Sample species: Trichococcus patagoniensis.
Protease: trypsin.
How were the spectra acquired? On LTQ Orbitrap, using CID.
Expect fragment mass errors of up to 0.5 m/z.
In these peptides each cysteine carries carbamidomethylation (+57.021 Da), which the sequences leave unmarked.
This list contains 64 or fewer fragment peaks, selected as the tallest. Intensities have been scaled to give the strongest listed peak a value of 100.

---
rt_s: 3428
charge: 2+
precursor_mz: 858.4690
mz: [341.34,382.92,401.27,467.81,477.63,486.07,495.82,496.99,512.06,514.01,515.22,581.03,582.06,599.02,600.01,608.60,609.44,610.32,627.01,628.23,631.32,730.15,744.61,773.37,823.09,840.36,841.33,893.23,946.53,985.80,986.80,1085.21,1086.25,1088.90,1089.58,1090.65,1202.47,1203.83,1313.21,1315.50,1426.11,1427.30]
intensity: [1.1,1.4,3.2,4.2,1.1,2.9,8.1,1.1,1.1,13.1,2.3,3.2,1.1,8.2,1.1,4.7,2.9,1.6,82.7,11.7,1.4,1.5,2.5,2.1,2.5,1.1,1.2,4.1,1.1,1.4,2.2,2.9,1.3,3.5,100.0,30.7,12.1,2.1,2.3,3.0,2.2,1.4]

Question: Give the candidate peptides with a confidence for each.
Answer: DLGDLIPVYVEVLDR, probability 99%

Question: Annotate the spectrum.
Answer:
| m/z | ion |
|---|---|
| 486.07 | a5 |
| 495.82 | b5-H2O |
| 496.99 | b5-H2O iso1 |
| 514.01 | b5 |
| 599.02 | a6 |
| 627.01 | b6 |
| 730.15 | y6 |
| 823.09 | b8 |
| 893.23 | y7 |
| 1085.21 | b10 |
| 1086.25 | b10 iso1 |
| 1089.58 | y9 |
| 1090.65 | y9 iso1 |
| 1202.47 | y10 |
| 1315.50 | y11 |

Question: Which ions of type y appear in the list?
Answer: y6, y7, y9, y10 and y11.

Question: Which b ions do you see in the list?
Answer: b5, b6, b8 and b10.

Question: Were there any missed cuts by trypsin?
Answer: No missed sites.